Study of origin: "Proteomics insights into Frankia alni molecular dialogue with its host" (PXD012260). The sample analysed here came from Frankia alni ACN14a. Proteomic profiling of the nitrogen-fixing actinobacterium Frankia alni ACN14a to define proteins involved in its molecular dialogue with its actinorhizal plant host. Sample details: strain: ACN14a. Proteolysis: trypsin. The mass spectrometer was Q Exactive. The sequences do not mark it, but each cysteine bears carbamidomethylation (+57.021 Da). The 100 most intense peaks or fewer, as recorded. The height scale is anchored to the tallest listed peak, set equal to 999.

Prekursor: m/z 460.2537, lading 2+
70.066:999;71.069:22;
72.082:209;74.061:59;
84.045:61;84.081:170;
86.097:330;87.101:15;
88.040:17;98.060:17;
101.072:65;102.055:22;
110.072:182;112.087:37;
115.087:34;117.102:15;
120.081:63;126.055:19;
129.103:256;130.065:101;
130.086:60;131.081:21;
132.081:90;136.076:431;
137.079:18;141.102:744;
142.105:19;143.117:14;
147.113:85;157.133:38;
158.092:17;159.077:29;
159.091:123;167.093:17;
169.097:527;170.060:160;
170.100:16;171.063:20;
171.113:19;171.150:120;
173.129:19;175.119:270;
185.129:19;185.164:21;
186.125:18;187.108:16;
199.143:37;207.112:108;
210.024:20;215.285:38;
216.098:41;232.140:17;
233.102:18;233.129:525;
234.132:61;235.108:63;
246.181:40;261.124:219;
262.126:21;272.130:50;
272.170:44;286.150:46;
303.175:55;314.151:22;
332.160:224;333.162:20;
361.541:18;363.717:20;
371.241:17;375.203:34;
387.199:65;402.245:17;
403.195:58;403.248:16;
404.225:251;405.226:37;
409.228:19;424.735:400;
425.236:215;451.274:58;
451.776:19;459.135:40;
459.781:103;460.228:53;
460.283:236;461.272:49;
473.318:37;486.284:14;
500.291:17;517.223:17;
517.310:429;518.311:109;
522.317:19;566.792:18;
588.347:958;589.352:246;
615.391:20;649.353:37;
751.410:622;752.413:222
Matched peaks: 70.066 = imm P; 588.347 = y5; 141.102 = a2; 751.410 = y6; 169.097 = b2; 233.129 = PY-CO internal; 136.076 = imm Y; 517.310 = y4; 424.735 = y7^2; 86.097 = imm L/I; 175.119 = y1; 404.225 = y3; 589.352 = y5 iso1; 332.160 = b3; 752.413 = y6 iso1; 261.124 = PY internal; 425.236 = y7^2 iso1; 518.311 = y4 iso1; 207.112 = YA-CO internal; 101.072 = imm Q; 387.199 = y3-NH3; 235.108 = YA internal; 84.045 = imm Q-NH3; 234.132 = PY-CO internal iso1; 74.061 = imm T; 403.195 = b4; 303.175 = y2; 286.150 = y2-NH3; 157.133 = AL-CO internal; 112.087 = imm R-NH3; 405.226 = y3 iso1; 375.203 = a4; 314.151 = b3-H2O; 71.069 = imm P iso1; 262.126 = PY internal iso1; 333.162 = b3 iso1; 185.129 = AL internal; 142.105 = a2 iso1; 137.079 = imm Y iso1; 158.092 = y1-NH3; 170.100 = b2 iso1; 87.101 = imm L/I iso1
Best hit: APYALTQR
Confidence: firm
Mods: none
Monoisotopic mass: 918.4923 Da
Intensity explained: 74%
Cleavages seen: 7 of 7
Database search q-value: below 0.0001
Protein: Short-chain type dehydrogenase/reductase (FRAAL6245, Q0RCF7)